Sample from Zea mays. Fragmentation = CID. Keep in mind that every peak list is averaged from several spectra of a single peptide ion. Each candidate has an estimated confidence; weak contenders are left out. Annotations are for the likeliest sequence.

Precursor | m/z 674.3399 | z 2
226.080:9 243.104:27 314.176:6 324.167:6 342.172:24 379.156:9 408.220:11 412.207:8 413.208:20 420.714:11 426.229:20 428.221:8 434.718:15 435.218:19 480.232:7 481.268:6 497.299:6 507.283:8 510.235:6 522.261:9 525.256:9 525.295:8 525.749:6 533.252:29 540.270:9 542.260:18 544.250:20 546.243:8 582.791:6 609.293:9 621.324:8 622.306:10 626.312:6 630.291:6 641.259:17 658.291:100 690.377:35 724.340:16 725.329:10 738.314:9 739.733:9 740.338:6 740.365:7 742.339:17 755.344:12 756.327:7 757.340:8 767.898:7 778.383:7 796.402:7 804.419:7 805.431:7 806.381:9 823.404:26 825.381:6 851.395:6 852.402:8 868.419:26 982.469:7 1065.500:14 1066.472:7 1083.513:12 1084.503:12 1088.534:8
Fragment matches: y4 at 480.232 | y6 at 690.377 | y7 at 804.419 | b2 at 243.104 | b3 at 342.172 | b4 at 413.208 | b5 at 544.250 | b6 at 658.291 | b7 at 755.344 | b8 at 868.419 | b9 at 982.469 | b10 at 1083.513 | y10-17 at 1088.534 | b2-17 at 226.080 | b3-18 at 324.167 | b6-17 at 641.259 | b7-17 at 738.314 | b8-17 at 851.395 | b10-18 at 1065.500 | b10-17 at 1066.472 | a3 at 314.176 | a6 at 630.291 | int. PINT at 426.229 | int. PINTV at 525.295 | b10 iso1 at 1084.503
Assignment: NQVAMNPINTVF
Est. probability: 99%
Molecular formula: C59H94N16O18S; Explained intensity: 52%; Cleavages seen: 9 of 11